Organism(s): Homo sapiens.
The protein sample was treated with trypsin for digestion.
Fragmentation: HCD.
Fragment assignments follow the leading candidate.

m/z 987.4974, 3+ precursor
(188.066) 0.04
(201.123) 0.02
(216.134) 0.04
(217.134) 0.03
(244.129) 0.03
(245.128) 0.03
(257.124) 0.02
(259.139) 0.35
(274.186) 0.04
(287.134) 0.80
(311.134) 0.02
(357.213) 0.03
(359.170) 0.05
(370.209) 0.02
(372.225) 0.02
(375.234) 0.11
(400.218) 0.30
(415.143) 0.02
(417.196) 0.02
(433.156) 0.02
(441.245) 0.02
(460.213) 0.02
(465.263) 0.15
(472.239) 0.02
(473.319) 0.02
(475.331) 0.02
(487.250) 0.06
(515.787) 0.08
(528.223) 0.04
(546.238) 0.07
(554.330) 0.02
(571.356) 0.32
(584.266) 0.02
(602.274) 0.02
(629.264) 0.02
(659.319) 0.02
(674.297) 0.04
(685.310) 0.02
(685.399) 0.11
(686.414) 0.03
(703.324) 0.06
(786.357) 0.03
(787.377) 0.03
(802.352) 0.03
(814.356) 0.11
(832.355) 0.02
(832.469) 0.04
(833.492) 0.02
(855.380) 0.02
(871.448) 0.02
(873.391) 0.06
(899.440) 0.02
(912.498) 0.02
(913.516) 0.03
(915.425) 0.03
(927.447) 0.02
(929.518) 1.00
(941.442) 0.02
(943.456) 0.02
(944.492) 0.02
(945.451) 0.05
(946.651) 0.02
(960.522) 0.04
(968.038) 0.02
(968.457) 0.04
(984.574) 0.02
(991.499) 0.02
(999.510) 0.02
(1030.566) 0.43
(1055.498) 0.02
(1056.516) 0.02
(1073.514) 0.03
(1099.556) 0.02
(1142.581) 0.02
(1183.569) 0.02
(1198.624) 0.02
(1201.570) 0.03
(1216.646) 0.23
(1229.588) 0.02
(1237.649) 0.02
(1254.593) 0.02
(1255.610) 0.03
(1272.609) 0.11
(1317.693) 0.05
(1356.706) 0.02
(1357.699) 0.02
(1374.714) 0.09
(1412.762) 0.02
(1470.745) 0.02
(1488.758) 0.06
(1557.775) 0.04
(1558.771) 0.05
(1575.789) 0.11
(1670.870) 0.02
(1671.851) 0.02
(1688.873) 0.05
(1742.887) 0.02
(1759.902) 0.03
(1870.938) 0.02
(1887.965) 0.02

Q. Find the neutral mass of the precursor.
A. Multiplying (m/z − 1.00728) by 3 gives a neutral mass of 2959.470 Da.

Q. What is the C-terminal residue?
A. Arginine (R)

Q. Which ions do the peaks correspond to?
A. 274.186 y2 +VR; 375.234 y3 +T; 571.356 y5 +PV; 685.399 y6 +N; 832.469 y7 +F; 929.518 y8 +P; 465.263 y8^2+; 1030.566 y9 +T; 515.787 y9^2+; 1216.646 y10 +W; 1317.693 y11 +T; 1374.714 y12 +G; 1488.758 y13 +N; 1575.789 y14 +S; 1688.873 y15 +L; 1759.902 y16 +A; 1887.965 y17 +Q; 944.492 y17^2+; 188.066 b2 +(+43.01)-SG; 287.134 b3 +V; 400.218 b4 +I; 487.250 b5 +S; 602.274 b6 +D; 703.324 b7 +T; 945.451 b9 +EL; 1073.514 b10 +Q; 1201.570 b11 +Q; 1272.609 b12 +A; 554.330 y5-NH3; 912.498 y8-NH3; 1198.624 y10-H2O; 1356.706 y12-H2O; 1357.699 y12-NH3; 1470.745 y13-H2O; 1557.775 y14-H2O; 1558.771 y14-NH3; 1670.870 y15-H2O; 1671.851 y15-NH3; 1742.887 y16-NH3; 871.448 y16-H2O^2+; 1870.938 y17-NH3; 999.510 y18-H2O^2+; 584.266 b6-H2O; 685.310 b7-H2O; 814.356 b8-H2O; 927.447 b9-H2O; 1055.498 b10-H2O; 1254.593 b12-H2O; 259.139 a3; 372.225 a4; 201.123 int IS; 217.134 int PF-CO; 245.128 int PF; 257.124 int QQ; 357.213 int GVIS; 359.170 int PFN; 370.209 int LQQ; 417.196 int ISDT; 433.156 int SDTE; 441.245 int LQQA; 472.239 int TELQ

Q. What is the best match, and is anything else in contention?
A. (+43.01)-SGVISDTELQQALSNGTWTPFNPVTVR
Confidence in the match: 99%
Also possible: -